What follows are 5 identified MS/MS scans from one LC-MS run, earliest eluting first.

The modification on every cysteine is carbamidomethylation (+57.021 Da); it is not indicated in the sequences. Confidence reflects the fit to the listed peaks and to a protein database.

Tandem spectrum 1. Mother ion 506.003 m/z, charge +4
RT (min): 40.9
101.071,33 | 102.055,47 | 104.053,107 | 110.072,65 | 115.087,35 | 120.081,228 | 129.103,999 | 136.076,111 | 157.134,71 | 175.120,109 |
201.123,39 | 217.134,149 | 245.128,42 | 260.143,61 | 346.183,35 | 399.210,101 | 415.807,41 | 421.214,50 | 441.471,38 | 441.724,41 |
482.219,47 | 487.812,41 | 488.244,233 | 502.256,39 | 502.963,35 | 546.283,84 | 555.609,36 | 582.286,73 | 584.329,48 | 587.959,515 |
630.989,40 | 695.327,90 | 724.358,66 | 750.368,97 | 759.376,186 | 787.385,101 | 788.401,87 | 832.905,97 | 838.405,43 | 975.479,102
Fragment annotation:
m/z 101.071: Imm-Q
m/z 104.053: Imm-M
m/z 110.072: Imm-H
m/z 120.081: Imm-F
m/z 136.076: Imm-Y
m/z 175.120: y1
m/z 217.134: int PF-CO
m/z 245.128: int PF
m/z 260.143: b2
m/z 399.210: y3
m/z 488.244: y8++
m/z 546.283: y4
m/z 555.609: y13+++
m/z 587.959: y14+++
m/z 695.327: y11++
m/z 750.368: y6
m/z 759.376: y12++
m/z 787.385: int PFKYNH
m/z 832.905: y13++
m/z 975.479: y8
Best match: MKPFKYNHPQGFFSHR, confident
Matched intensity: 57%

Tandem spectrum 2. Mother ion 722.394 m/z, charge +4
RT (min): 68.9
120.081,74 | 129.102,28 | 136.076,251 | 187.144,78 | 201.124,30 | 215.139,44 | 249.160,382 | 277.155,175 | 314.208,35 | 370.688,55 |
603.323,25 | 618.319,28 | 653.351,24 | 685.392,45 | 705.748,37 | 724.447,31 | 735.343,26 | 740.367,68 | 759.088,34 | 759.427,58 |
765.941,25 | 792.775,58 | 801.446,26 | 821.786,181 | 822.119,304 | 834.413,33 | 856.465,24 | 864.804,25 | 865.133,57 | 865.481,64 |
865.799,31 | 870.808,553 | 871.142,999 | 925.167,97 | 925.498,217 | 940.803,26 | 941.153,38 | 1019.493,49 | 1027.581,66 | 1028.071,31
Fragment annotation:
m/z 120.081: Imm-F
m/z 136.076: Imm-Y
m/z 187.144: int TL-CO
m/z 215.139: int TL
m/z 249.160: a2
m/z 277.155: b2
m/z 314.208: int TLV
m/z 705.748: y18+++
m/z 724.447: y6
m/z 759.088: y19+++
m/z 759.427: y19+++ 13C
m/z 792.775: y20+++
m/z 821.786: y21+++
m/z 822.119: y21+++ 13C
m/z 870.808: y22+++
m/z 871.142: y22+++ 13C
m/z 925.167: y23+++
m/z 925.498: y23+++ 13C
Best match: LYFSTCPFRQPLARPNTLTLVHVR, probable
Matched intensity: 81%

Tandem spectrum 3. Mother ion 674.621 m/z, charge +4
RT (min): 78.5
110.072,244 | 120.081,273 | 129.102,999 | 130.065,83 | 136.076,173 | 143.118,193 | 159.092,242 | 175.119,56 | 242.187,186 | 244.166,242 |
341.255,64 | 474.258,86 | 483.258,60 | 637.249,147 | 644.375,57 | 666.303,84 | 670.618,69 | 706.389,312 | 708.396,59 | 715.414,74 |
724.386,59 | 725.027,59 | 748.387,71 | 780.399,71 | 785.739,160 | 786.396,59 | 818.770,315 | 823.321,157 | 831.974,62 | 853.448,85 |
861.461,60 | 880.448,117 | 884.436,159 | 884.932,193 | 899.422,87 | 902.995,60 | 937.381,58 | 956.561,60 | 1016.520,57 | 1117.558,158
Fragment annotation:
m/z 110.072: Imm-H
m/z 120.081: Imm-F
m/z 136.076: Imm-Y
m/z 175.119: y1
m/z 242.187: b2
m/z 341.255: b3
m/z 706.389: y6
m/z 785.739: y21+++
m/z 818.770: y22+++
m/z 831.974: b16-NH3++
m/z 853.448: y7
m/z 861.461: y23+++
m/z 884.436: y15++
m/z 884.932: y15++ 13C
m/z 1016.520: y8
m/z 1117.558: y9
Best match: LKVLAFGAKPDSTLHTYFPSFLSR, probable
Matched intensity: 44%

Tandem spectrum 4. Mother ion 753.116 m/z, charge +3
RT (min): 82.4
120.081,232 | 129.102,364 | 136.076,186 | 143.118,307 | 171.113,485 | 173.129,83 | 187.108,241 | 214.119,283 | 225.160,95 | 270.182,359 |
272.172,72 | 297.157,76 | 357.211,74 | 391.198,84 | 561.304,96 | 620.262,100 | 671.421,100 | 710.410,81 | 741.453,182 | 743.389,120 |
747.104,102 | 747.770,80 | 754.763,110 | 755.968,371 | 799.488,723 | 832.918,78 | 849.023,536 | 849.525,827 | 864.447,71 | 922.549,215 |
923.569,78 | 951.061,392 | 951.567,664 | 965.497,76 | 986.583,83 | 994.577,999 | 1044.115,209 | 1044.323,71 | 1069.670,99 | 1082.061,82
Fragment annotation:
m/z 120.081: Imm-F
m/z 129.102: y1-H2O
m/z 143.118: a2
m/z 171.113: b2
m/z 187.108: int VS
m/z 270.182: b3
m/z 357.211: b4
m/z 391.198: int VSGF
m/z 561.304: b6
m/z 741.453: y7
m/z 747.104: precursor-H2O+++
m/z 755.968: y15++
m/z 799.488: y16++
m/z 849.023: y17++
m/z 849.525: y17++ 13C
m/z 922.549: y18++
m/z 951.061: y19++
m/z 951.567: y19++ 13C
m/z 994.577: y20++
m/z 1044.115: y21++
m/z 1069.670: y10
Best match: GLVSGFVSGITGIVTKPIKGAQK, probable
Matched intensity: 80%

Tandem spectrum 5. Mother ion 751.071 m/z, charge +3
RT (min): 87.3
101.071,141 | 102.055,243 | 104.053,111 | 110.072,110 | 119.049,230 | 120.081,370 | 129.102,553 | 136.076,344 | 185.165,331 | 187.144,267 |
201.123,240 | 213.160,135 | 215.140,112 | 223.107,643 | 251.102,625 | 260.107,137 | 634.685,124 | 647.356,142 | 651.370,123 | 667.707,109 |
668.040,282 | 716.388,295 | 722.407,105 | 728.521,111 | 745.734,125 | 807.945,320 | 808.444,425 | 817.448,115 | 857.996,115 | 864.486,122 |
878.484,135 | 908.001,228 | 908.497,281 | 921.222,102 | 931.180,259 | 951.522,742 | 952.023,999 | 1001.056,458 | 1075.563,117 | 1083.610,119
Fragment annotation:
m/z 101.071: Imm-Q
m/z 110.072: Imm-H
m/z 120.081: Imm-F
m/z 136.076: Imm-Y
m/z 223.107: a2
m/z 251.102: b2
m/z 634.685: y17+++
m/z 647.356: y11++
m/z 667.707: y18+++
m/z 807.945: y14++
m/z 808.444: y14++ 13C
m/z 864.486: y15++
m/z 908.001: y16++
m/z 908.497: y16++ 13C
m/z 951.522: y17++
m/z 952.023: y17++ 13C
m/z 1001.056: y18++
Best match: SYVSSLLAHYLFQGGLRSPR, probable
Matched intensity: 59%

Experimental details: The sample was prepared from Homo sapiens. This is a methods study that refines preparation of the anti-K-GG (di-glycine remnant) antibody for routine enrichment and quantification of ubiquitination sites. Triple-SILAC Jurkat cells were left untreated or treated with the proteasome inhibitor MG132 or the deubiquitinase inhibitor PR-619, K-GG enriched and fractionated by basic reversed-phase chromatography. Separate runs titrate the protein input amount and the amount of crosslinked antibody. Sample details: extract: K-GG peptide immunoprecipitation; treatment: none. The proteins were cleaved with trypsin. Fragmentation was carried out by HCD.